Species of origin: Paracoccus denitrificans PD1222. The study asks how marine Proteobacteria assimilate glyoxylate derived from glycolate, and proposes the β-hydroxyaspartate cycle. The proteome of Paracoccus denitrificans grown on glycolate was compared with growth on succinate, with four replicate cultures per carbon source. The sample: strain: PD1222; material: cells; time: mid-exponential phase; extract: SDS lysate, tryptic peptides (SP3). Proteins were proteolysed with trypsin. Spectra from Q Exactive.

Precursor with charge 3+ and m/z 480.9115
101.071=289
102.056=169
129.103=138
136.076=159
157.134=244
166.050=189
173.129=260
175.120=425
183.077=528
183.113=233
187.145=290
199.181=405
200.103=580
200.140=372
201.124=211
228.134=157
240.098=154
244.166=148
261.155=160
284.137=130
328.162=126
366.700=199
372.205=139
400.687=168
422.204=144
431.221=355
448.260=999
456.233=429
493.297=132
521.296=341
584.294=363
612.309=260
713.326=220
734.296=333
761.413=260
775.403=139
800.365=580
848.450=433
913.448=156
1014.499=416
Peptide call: AQQVTLSEQGSHR
Match probability: 99%
Close rivals: none close
Mods: none
Formula: C58H97N21O22
Backbone bonds with an ion: 9 of 12
Protein match: Efflux transporter, RND family, MFP subunit (Pden_2721, A1B5L1)
Position in protein: 326-338
Taxon: Paracoccus denitrificans
Stretches of unproven order: A1-Q2, G10-H12
Peak assignments: 175.120 y1, 456.233 y4, 584.294 y5, 713.326 y6, 800.365 y7, 400.687 y7²⁺, 913.448 y8, 1014.499 y9, 200.103 b2, 328.162 b3, 284.137 y5-NH3²⁺, 612.309 y11-H2O²⁺, 183.077 b2-NH3, 101.071 imm. Q, 102.056 imm. E